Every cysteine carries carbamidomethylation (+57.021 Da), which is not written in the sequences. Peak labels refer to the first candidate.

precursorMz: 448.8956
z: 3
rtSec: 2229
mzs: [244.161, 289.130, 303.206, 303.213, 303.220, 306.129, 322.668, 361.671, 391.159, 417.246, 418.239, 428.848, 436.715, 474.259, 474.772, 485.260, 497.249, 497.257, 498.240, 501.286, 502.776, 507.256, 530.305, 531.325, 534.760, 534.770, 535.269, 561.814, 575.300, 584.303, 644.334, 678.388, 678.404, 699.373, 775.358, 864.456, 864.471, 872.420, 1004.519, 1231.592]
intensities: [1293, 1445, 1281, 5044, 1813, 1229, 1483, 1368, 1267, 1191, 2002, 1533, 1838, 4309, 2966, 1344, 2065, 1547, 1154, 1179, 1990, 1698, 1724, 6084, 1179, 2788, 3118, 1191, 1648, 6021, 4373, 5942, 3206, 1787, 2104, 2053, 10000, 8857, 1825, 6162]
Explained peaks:
y2: 303.213
y3: 418.239
y4: 531.325
y5: 678.388
y6: 864.471
y8^2: 534.770
y9: 1231.592
y7-H2O^2: 497.249
y8^2+i: 535.269
Proposed peptide: IYGM(+15.99)WFIDKR (99%)
PTMs: oxidation on M4
Elemental formula: C64H93N15O15S
Calculated mass: 1343.6696 Da
Bonds covered: 7 of 9
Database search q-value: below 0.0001
Protein: Gliding motility protein GldN (gldN, A0A3M7LAE5)
Protein's organism: Chryseobacterium nematophagum

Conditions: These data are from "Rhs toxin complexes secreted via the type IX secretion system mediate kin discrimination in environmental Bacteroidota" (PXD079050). Sample from Chryseobacterium nematophagum. Experimental condition: material: culture supernatant (secreted proteins); genotype: wild type; time: overnight culture; extract: TCA precipitation. Digestion: trypsin. Acquired on timsTOF HT.